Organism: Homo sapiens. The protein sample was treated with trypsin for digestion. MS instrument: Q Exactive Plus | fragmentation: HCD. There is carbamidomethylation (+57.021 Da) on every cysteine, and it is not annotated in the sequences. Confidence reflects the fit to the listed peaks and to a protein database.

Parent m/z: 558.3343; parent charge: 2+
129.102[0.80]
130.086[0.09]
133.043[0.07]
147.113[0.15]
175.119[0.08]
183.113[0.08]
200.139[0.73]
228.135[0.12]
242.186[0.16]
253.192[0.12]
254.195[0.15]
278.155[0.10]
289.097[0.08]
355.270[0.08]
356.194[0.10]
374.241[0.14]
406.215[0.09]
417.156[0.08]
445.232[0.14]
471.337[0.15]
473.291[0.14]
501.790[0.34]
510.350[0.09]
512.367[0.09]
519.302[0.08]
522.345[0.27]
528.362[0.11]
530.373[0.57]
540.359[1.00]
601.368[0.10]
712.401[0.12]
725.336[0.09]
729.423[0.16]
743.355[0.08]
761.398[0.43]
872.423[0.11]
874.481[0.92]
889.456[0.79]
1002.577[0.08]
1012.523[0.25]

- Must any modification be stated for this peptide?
  No, there is none to report.

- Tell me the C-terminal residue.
  It is lysine (K).

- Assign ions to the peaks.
  147.113 y1+, 278.155 y2+, 406.215 y3+, 519.302 y4+, 761.398 y6+, 874.481 y7+, 1002.577 y8+, 501.790 y8++, 242.186 b2+, 355.270 b3+, 129.102 y1-H2O+, 130.086 y1-NH3+, 356.194 int INQ

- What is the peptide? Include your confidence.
  * IKINQIQMK, probability 99%

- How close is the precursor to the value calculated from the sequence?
  The error is +0.7 ppm relative to the theoretical m/z of 558.3339.

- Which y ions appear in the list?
  y1, y2, y3, y4, y6, y7 and y8.

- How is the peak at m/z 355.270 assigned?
  m/z: 355.270 | Ion: b3+ | Description: the first 3 residues (IKI), charge 1+